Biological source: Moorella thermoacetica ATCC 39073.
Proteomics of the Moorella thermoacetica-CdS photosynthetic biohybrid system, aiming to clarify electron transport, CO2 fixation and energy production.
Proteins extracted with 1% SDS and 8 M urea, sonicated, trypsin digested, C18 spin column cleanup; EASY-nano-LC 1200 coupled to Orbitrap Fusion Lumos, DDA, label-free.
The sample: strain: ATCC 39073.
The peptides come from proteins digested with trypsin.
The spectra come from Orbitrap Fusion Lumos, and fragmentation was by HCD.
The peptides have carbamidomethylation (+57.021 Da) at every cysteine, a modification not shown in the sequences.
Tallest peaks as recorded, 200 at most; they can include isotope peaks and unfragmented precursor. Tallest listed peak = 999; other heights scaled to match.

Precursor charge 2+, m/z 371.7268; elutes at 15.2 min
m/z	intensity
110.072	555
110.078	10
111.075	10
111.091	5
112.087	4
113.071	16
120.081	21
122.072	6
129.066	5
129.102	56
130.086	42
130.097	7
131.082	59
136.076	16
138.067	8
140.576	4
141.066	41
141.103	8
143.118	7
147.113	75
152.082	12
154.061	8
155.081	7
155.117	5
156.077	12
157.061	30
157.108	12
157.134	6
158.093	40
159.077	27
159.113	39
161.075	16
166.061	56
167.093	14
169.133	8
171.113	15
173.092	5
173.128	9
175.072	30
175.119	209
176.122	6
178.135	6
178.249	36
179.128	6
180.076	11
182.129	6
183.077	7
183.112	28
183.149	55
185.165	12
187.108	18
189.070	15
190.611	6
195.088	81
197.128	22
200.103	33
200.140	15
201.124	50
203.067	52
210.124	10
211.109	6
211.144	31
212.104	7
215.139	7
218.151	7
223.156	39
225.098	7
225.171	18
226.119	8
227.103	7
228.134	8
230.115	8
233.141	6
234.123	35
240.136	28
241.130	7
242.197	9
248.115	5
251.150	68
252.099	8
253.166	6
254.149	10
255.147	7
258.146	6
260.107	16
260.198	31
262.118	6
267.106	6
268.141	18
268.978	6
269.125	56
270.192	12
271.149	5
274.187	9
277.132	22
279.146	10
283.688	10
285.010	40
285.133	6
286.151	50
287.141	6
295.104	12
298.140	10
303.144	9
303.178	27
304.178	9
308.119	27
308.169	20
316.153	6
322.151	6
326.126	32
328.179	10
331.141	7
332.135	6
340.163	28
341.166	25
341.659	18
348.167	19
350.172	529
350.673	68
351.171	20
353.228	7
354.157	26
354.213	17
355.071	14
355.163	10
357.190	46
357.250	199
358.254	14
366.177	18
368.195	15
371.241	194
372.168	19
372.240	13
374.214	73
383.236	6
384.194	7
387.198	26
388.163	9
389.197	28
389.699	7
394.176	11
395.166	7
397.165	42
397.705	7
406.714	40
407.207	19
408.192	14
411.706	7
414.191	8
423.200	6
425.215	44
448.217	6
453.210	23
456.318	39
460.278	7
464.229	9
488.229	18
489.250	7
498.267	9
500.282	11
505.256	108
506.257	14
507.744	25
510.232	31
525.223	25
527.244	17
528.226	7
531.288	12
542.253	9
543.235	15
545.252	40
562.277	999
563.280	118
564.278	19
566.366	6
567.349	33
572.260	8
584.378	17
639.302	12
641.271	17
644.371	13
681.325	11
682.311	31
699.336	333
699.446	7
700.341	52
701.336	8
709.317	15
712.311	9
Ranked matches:
- GTQVPLK [very likely]
Elemental formula: C33H59N9O10
Calculated monoisotopic mass: 741.4385 Da
Share of listed intensity explained: 11%
Backbone bonds with an ion: 5 of 6
Measured neutral mass: 741.439 Da
Order taken from the database: G1-T2
Assigned peaks: 147.113 -> y1, 260.198 -> y2, 357.250 -> y3, 456.318 -> y4, 584.378 -> y5, 159.077 -> b2, 129.102 -> y1-H2O, 130.086 -> y1-NH3, 567.349 -> y5-NH3, 141.066 -> b2-H2O, 269.125 -> b3-H2O, 368.195 -> b4-H2O, 131.082 -> a2, 358.254 -> y3 isotope
Likely interfering peptide: VSDIHGMAQR [z=3] - 175.119 -> y1, 187.108 -> b2, 303.178 -> y2, 374.214 -> y3, 505.256 -> y4, 562.277 -> y5, 699.336 -> y6